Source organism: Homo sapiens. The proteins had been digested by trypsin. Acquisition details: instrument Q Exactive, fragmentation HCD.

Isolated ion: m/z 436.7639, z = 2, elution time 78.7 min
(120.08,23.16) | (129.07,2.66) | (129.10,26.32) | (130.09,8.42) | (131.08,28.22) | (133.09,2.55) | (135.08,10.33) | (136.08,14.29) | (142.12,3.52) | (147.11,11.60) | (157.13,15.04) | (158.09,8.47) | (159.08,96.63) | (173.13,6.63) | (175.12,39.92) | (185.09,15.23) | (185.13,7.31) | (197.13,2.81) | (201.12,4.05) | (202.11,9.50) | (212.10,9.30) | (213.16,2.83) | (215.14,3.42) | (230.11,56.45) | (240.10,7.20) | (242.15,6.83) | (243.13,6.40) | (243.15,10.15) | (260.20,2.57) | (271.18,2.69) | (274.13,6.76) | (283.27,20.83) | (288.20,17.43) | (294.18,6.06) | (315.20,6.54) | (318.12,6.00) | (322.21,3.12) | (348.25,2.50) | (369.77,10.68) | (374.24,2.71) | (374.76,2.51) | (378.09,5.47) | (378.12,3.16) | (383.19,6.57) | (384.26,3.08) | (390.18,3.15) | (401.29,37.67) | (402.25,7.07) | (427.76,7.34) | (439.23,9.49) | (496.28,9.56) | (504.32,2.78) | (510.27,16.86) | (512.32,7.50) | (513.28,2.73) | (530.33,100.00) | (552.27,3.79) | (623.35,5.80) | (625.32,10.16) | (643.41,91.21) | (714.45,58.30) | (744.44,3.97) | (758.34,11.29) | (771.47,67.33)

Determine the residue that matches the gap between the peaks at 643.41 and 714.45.
The gap is 71.04, which matches alanine (A), residue mass 71.04.

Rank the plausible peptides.
  TGALELLR [almost certain, 99%]

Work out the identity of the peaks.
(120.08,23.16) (unknown) | (129.07,2.66) (int GA) | (129.10,26.32) (unknown) | (130.09,8.42) (unknown) | (131.08,28.22) (a2) | (133.09,2.55) (unknown) | (135.08,10.33) (unknown) | (136.08,14.29) (unknown) | (142.12,3.52) (unknown) | (147.11,11.60) (unknown) | (157.13,15.04) (int AL-CO) | (158.09,8.47) (y1-NH3) | (159.08,96.63) (b2) | (173.13,6.63) (unknown) | (175.12,39.92) (y1) | (185.09,15.23) (unknown) | (185.13,7.31) (int AL) | (197.13,2.81) (unknown) | (201.12,4.05) (unknown) | (202.11,9.50) (unknown) | (212.10,9.30) (b3-H2O) | (213.16,2.83) (unknown) | (215.14,3.42) (int LE-CO) | (230.11,56.45) (b3) | (240.10,7.20) (unknown) | (242.15,6.83) (int GAL) | (243.13,6.40) (int LE) | (243.15,10.15) (unknown) | (260.20,2.57) (unknown) | (271.18,2.69) (y2-NH3) | (274.13,6.76) (unknown) | (283.27,20.83) (unknown) | (288.20,17.43) (y2) | (294.18,6.06) (unknown) | (315.20,6.54) (unknown) | (318.12,6.00) (unknown) | (322.21,3.12) (y5++) | (348.25,2.50) (unknown) | (369.77,10.68) (unknown) | (374.24,2.71) (unknown) | (374.76,2.51) (unknown) | (378.09,5.47) (unknown) | (378.12,3.16) (unknown) | (383.19,6.57) (unknown) | (384.26,3.08) (y3-NH3) | (390.18,3.15) (unknown) | (401.29,37.67) (y3) | (402.25,7.07) (unknown) | (427.76,7.34) (parent-H2O++) | (439.23,9.49) (unknown) | (496.28,9.56) (unknown) | (504.32,2.78) (unknown) | (510.27,16.86) (unknown) | (512.32,7.50) (y4-H2O) | (513.28,2.73) (unknown) | (530.33,100.00) (y4) | (552.27,3.79) (unknown) | (623.35,5.80) (unknown) | (625.32,10.16) (unknown) | (643.41,91.21) (y5) | (714.45,58.30) (y6) | (744.44,3.97) (unknown) | (758.34,11.29) (unknown) | (771.47,67.33) (y7)

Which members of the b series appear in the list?
b2 and b3.

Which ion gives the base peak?
m/z 530.33 is y4: the last 4 residues (ELLR), charge 1+.

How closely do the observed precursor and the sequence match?
Compared with the calculated m/z (436.7636), the error amounts to +0.6 ppm.